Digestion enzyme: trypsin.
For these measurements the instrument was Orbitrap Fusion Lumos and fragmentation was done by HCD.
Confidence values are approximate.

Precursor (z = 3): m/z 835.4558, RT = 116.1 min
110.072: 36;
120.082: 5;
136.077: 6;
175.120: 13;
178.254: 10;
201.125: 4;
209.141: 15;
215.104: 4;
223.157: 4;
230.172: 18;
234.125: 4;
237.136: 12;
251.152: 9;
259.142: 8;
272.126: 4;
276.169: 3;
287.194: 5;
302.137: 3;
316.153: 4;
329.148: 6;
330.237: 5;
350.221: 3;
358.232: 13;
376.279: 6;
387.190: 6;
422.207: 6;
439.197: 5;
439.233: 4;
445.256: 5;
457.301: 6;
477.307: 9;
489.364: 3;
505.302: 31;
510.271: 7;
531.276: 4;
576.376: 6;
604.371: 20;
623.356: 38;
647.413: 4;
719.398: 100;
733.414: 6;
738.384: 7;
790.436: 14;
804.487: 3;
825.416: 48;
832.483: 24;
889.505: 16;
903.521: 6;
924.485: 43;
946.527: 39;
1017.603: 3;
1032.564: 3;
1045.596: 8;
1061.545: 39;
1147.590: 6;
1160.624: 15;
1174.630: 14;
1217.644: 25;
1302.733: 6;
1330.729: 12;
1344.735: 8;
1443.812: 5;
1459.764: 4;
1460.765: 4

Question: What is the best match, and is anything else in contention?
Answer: [+229.1629]-GAFVDIGGVDGLLHVSDIAYTR
Match confidence: 99%

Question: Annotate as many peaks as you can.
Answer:
| m/z | ion |
|---|---|
| 110.07 | immonium H |
| 120.08 | immonium F |
| 136.08 | immonium Y |
| 175.12 | y_1 |
| 209.14 | internal HV-28 |
| 215.10 | internal VD |
| 223.16 | internal LH-28 |
| 230.17 | whole tag |
| 237.14 | internal HV |
| 251.15 | internal LH |
| 259.14 | y_2-17 |
| 272.13 | internal GVD |
| 276.17 | y_2 |
| 287.19 | b_1 |
| 302.14 | internal VSD |
| 316.15 | internal SDI |
| 329.15 | internal GGVD |
| 330.24 | a_2 |
| 350.22 | internal LHV |
| 358.23 | b_2 |
| 387.19 | internal SDIA |
| 422.21 | y_3-17 |
| 439.20 | internal HVSD |
| 439.23 | y_3 |
| 477.31 | a_3 |
| 505.30 | b_3 |
| 510.27 | y_4 |
| 531.28 | y_9^2 |
| 576.38 | a_4 |
| 604.37 | b_4 |
| 623.36 | y_5 |
| 719.40 | b_5 |
| 738.38 | y_6 |
| 804.49 | a_6 |
| 825.42 | y_7 |
| 832.48 | b_6 |
| 889.51 | b_7 |
| 924.49 | y_8 |
| 946.53 | b_8 |
| 1017.60 | a_9 |
| 1045.60 | b_9 |
| 1061.55 | y_9 |
| 1160.62 | b_10 |
| 1174.63 | y_10 |
| 1217.64 | b_11 |
| 1302.73 | a_12 |
| 1330.73 | b_12 |
| 1344.74 | y_12 |
| 1443.81 | b_13 |
| 1459.76 | y_13 |
| 1460.77 | y_13 isotope |

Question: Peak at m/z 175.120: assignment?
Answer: The signal at m/z 175.120 is annotated y_1: the last residue (R), charge 1+.

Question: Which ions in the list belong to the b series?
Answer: b1, b2, b3, b4, b5, b6, b7, b8, b9, b10, b11, b12 and b13.

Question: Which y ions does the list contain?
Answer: y1, y2, y3, y4, y5, y6, y7, y8, y9, y10, y12 and y13.